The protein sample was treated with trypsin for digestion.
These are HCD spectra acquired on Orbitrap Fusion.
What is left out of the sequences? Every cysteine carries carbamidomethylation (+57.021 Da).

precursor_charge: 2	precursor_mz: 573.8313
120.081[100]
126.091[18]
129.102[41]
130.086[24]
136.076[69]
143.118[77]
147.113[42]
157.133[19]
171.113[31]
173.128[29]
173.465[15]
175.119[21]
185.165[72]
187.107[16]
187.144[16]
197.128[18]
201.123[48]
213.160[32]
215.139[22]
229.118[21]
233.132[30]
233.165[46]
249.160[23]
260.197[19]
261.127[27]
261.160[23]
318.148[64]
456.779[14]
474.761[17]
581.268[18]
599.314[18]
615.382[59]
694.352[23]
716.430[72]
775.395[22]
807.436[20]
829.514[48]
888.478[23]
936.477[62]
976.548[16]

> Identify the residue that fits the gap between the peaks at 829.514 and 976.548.
Measured gap 147.034 versus residue mass 147.035: a match to methionine (M) with oxidation.

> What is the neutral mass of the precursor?
It is 1145.648 Da, since (m/z − 1.00728) × 2 gives that value.

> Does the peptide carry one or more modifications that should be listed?
Modified: yes (oxidation on M3).

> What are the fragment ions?
m/z 147.113: y1 +K
m/z 260.197: y2 +L
m/z 615.382: y7
m/z 716.430: y8 +T
m/z 829.514: y9 +L
m/z 976.548: y10 +M[Oxidation]
m/z 171.113: b2 +GI
m/z 318.148: b3 +M[Oxidation]
m/z 129.102: y1-H2O
m/z 130.086: y1-NH3
m/z 143.118: a2

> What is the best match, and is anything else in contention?
GIM[Oxidation]LTGGGALLK
Probability: 0.99

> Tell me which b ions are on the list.
b2 and b3.

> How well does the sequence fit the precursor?
+0.2 ppm, based on a calculated m/z of 573.8312.

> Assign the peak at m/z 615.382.
m/z 615.382 is identified as y7, representing the last 7 residues (GGGALLK), charge 1+.

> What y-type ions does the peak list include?
y1, y2, y7, y8, y9 and y10.